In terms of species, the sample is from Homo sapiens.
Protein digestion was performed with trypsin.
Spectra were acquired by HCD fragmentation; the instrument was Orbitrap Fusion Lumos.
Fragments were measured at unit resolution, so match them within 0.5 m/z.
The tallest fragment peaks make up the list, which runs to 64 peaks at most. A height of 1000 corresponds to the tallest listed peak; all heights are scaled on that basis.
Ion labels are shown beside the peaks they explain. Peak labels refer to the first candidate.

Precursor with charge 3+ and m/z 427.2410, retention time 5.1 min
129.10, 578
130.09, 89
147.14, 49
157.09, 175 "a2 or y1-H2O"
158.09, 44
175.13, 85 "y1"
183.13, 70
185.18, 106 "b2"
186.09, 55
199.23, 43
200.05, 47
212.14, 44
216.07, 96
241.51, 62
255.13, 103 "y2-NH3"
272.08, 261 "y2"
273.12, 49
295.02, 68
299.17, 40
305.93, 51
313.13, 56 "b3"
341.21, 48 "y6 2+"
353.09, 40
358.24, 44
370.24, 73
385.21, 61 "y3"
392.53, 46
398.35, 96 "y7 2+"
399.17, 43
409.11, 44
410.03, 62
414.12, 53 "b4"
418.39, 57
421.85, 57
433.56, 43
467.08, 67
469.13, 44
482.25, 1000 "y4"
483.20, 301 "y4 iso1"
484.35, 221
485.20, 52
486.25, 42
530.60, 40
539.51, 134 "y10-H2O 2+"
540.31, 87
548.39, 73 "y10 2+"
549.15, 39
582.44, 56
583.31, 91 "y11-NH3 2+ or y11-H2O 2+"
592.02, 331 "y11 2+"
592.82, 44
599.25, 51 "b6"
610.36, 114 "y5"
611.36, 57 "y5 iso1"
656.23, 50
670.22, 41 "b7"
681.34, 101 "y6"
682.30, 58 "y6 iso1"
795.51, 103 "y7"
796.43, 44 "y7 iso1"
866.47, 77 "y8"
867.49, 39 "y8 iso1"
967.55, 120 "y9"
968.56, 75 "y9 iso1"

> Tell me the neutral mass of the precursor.
Multiplying (m/z − 1.00728) by 3 gives a neutral mass of 1278.701 Da.

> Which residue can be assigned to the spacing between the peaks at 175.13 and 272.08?
They sit 96.95 apart, and that matches proline (P) (residue mass 97.05).

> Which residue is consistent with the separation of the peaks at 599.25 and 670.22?
The residue matching the gap of 70.97 is alanine (A), residue mass 71.04.

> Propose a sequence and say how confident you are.
PSQTANAKPIPR (0.99)

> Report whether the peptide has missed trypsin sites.
None.